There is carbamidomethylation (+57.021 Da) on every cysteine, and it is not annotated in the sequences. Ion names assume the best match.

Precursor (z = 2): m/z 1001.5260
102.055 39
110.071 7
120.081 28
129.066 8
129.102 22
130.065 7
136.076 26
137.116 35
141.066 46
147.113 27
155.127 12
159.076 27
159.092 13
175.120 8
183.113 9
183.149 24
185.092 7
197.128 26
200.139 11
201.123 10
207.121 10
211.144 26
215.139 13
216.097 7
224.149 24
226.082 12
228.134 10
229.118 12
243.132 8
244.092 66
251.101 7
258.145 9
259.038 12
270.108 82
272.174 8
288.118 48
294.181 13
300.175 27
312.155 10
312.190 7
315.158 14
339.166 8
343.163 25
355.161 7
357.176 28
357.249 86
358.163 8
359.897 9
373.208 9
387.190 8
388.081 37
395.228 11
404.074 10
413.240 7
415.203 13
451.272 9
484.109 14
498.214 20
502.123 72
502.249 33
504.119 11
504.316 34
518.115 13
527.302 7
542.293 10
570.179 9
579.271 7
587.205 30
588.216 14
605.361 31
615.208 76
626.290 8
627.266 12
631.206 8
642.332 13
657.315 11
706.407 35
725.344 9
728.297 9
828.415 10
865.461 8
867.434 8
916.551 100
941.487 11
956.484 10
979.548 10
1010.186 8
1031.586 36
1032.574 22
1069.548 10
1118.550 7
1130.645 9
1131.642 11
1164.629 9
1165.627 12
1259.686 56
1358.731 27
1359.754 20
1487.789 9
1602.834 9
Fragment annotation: 147.113 -> y1 +K | 357.249 -> y3 +PL | 504.316 -> y4 +F | 605.361 -> y5 +T | 706.407 -> y6 +T | 916.551 -> y8 +PI | 1031.586 -> y9 +D | 1130.645 -> y10 +V | 1259.686 -> y11 +E | 1487.789 -> y13 +EV | 159.076 -> b2 +GT | 288.118 -> b3 +E | 129.102 -> y1-H2O | 141.066 -> b2-H2O | 270.108 -> b3-H2O | 498.214 -> b5-NH3 | 627.266 -> b6-NH3 | 725.344 -> b7-H2O | 294.181 -> internal PIT-H2O | 312.155 -> internal VDP | 312.190 -> internal PIT | 339.166 -> internal EIN-H2O | 343.163 -> internal NEV | 357.176 -> internal EIN | 358.163 -> internal EVE | 413.240 -> internal PITT | 102.055 -> immonium E | 120.081 -> immonium F | 1131.642 -> y10 M+1
Candidates:
1) GTEINEVEVDPITTFPLK (0.99)
Modified residues: none
Calculated mass: 2001.0306 Da
Share of listed intensity explained: 44%
From protein: Collagen alpha-1(XIV) chain (COL14A1, Q05707)
Protein positions: 574-591
Organism: Homo sapiens
Stretches of unproven order: G1-T2, I4-N5, E6-V7, P11-I12, P16-L17

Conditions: The sample comes from Homo sapiens. Sample details: material: breast tumour tissue (FFPE) spiked with super-SILAC mix. The peptide ions were fragmented by HCD.